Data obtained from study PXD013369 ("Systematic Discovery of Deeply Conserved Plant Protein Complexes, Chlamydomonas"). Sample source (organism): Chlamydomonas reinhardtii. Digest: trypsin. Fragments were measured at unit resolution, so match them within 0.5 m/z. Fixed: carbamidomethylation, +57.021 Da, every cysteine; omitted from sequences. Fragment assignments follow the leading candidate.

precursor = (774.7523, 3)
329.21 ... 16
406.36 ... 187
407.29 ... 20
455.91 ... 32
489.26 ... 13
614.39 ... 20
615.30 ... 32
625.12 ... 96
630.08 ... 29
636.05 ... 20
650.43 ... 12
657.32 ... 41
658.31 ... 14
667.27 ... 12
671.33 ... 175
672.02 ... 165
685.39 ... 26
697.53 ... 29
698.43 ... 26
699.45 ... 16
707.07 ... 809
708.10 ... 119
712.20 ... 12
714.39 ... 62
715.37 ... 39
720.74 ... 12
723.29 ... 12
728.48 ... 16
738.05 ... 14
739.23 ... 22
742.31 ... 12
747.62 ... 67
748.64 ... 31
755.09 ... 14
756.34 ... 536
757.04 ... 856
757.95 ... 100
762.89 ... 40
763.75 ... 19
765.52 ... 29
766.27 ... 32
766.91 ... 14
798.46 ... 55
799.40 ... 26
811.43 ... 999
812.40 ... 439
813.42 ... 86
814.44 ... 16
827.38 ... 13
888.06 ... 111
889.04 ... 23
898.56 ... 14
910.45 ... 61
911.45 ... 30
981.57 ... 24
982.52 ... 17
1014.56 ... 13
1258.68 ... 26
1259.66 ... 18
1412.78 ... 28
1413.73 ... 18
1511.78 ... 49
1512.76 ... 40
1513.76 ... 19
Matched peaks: y_7 (657.32); y_8 +G (714.39); y_9 +P (811.43); y_9²⁺ (406.36); y_10 +V (910.45); y_10²⁺ (455.91); y_11 +A (981.57); y_17²⁺ (762.89); b_7 (614.39); b_8 +A (685.39); b_9 +L (798.46); b_11 +SE (1014.56); b_15²⁺ (671.33); b_16 +A (1412.78); b_16²⁺ (707.07); b_17 +V (1511.78); b_17²⁺ (756.34); b_17-H2O²⁺ (747.62); y_7 iso1 (658.31); b_9 iso1 (799.40); y_9 iso1 (812.40); y_10 iso1 (911.45); y_11 iso1 (982.52); b_16 iso1 (1413.73); b_17 iso1 (1512.76)
Call: LLGSAATALSEGAQAAVPGPAASGVR
Confidence in the match: 0.90
Competing matches: none
Mods: none | Chemical formula: C99H168N30O34 | Monoisotopic mass: 2321.2339 Da | Matched intensity: 64% | Bond coverage: 9 of 25 | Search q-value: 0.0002 | Observed mass: 2321.235 Da